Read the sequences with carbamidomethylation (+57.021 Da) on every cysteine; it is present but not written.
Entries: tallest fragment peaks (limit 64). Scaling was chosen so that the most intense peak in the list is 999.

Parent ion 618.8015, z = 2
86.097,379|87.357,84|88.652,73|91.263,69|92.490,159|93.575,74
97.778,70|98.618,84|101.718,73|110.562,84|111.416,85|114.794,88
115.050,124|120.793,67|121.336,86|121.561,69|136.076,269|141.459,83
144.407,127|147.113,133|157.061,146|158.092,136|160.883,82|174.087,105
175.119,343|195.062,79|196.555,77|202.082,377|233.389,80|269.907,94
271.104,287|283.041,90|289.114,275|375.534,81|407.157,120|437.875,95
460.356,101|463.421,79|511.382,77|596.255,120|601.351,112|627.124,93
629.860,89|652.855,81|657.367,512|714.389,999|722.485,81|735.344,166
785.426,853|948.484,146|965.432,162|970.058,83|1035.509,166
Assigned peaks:
- y7, 714.39
- y8, 785.43
- y6, 657.37
- L/I immonium, 86.10
- b2, 202.08
- y1, 175.12
- b3-H2O, 271.10
- b3, 289.11
- Y immonium, 136.08
- y9, 948.48
- y1-NH3, 158.09
- a2, 174.09
Putative peptide: SNSYAGPSINAR (secure, 99%)
PTMs: none
Monoisotopic mass: 1235.5895 Da
Precursor mass error: -0.8 ppm
Bond coverage: 6 of 11
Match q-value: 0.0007
Cleavage: one end was not made by the enzyme
Residues the ladder does not order: S1-N2, P7-A11

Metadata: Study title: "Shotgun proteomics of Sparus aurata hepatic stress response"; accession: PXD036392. organism=Sparus aurata. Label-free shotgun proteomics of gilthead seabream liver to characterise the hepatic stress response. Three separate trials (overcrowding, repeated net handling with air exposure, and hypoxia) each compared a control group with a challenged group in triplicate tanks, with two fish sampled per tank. The sample: material: liver; trial: net handling; time: 45 days. Enzymatic digestion was performed using trypsin. MS instrument: Q Exactive.